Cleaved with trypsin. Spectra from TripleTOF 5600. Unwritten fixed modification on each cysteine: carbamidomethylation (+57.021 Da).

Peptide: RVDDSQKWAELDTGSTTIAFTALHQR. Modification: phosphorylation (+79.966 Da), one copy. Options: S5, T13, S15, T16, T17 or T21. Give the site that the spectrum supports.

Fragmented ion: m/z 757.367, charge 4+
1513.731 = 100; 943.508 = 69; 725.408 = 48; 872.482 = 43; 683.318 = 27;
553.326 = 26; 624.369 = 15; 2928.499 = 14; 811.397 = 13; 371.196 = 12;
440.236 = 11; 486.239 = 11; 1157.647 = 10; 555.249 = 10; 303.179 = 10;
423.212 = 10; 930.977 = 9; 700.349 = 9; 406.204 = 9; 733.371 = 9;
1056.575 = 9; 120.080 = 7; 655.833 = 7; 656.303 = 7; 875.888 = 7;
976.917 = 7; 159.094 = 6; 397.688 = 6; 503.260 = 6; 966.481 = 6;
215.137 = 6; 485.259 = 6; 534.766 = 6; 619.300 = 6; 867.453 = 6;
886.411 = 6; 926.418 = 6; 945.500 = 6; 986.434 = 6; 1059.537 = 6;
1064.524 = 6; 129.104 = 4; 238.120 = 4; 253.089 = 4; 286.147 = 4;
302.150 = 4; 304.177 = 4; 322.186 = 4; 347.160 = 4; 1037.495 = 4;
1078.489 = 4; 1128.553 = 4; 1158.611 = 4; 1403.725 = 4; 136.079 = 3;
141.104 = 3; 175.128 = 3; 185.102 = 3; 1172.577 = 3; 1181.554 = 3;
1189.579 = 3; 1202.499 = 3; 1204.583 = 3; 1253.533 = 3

Result: site S5, RVDDS[Phospho]QKWAELDTGSTTIAFTALHQR. Localization to S5 is in line with y17^2+ at 930.977, y18^2+ at 966.481 and y19^2+ at 1059.537; localization to T13 is not. The ion evidence from y17^2+ at 930.977, y18^2+ at 966.481 and y19^2+ at 1059.537 matches a modified S5 and not a modification on S15. With the modification on S5 there is a fit to y17^2+ at 930.977, y18^2+ at 966.481 and y19^2+ at 1059.537; with it on T16 there is not.

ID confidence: 99%
Ion assignments: b2-NH3^2+ (120.08), immonium W (159.09), y2-NH3 (286.15), y2 (303.18), internal ALH (322.19), internal TGST (347.16), b7-H3PO4^2+ (406.20), y3-NH3 (423.21), y3 (440.24), b4 (486.24), b9-H3PO4^2+ (534.77), y4 (553.33), b5-H3PO4 (555.25), y5 (624.37), b11-H3PO4^2+ (655.83), b6-H3PO4 (683.32), y6 (725.41), b7-H3PO4 (811.40), y7 (872.48), b15-H2O^2+ (875.89), b16-H3PO4^2+ (886.41), y17^2+ (930.98), y8 (943.51), y18^2+ (966.48), b17-H2O^2+ (976.92), y9 (1056.58), y19^2+ (1059.54), y10 (1157.65), prec^2+ (1513.73)